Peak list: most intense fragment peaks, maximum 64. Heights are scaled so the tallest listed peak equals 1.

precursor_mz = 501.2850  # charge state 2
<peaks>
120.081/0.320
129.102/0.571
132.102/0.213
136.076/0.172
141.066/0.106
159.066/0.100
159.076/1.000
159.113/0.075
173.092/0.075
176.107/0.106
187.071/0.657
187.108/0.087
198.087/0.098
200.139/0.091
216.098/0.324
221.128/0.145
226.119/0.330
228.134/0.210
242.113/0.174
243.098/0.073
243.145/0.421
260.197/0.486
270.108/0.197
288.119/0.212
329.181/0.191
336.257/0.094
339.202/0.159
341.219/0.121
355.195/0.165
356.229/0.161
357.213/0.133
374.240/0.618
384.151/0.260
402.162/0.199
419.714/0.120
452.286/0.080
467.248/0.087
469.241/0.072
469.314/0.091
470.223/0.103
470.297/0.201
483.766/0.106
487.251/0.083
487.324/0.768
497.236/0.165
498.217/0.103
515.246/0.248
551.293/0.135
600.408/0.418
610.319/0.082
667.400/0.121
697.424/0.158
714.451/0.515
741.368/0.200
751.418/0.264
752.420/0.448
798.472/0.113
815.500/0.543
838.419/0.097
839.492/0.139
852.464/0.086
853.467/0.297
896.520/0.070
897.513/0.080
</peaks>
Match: DATNILNKL (confidence 0.99)
Modifications: none | Molecular formula: C43H76N12O15 | Cleavages seen: 7 of 8 | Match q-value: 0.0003 | Source protein: T-complex protein 1 subunit eta (CCT7, Q99832) | Residues: 456-464 | Species: Homo sapiens | Neutral mass: 1000.555 Da | Residues the ladder does not order: D1-A2
What each peak is: 132.10 [y1], 159.08 [a2], 173.09 [int(AT)], 187.07 [b2], 198.09 [int(TN-H2O)], 200.14 [int(NI-CO)], 216.10 [int(TN)], 228.13 [int(NI)], 243.15 [int(NK)], 260.20 [y2], 270.11 [b3-H2O], 288.12 [b3], 329.18 [int(TNI)], 341.22 [int(NIL)], 356.23 [y3-H2O], 357.21 [y3-NH3], 374.24 [y3], 384.15 [b4-H2O], 402.16 [b4], 469.31 [y4-H2O], 470.30 [y4-NH3], 487.25 [a5], 487.32 [y4], 497.24 [b5-H2O], 498.22 [b5-NH3], 515.25 [b5], 600.41 [y5], 610.32 [b6-H2O], 697.42 [y6-NH3], 714.45 [y6], 798.47 [y7-NH3], 815.50 [y7], 852.46 [b8-H2O]

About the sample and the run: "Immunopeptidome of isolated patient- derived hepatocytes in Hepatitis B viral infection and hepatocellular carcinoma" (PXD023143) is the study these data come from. Origin (species): Homo sapiens. Recorded for this sample: extract: HLA-I bound peptides (immunoprecipitation). The peptides were analyzed without enzymatic digestion. Data were collected with HCD fragmentation on Orbitrap Fusion Lumos.